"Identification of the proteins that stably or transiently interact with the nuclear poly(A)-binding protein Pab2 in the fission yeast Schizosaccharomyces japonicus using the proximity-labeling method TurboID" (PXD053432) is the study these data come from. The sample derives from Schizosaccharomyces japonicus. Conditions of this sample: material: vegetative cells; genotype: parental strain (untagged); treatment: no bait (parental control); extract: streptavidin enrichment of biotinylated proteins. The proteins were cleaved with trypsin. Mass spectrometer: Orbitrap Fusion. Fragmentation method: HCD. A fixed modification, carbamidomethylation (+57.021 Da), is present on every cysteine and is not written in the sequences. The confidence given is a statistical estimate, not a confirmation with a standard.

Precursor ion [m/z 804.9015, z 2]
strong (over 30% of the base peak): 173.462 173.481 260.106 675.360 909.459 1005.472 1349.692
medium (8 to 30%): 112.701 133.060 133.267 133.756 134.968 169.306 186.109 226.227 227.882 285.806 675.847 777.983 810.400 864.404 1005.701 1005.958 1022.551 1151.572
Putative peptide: VCPTEIVAFSEAASK
Estimated probability: 90%
Precursor error: +1.2 ppm; Matched intensity: 35%; Backbone bonds with an ion: 5 of 14; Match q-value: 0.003; Organism: Schizosaccharomyces japonicus; Measured neutral mass: 1607.788 Da; Peptide ends: one end was not made by the enzyme
Peaks accounted for: 260.106 = b2, 675.360 = y13(2+), 810.400 = y8, 909.459 = y9, 1022.551 = y10, 1151.572 = y11, 1349.692 = y13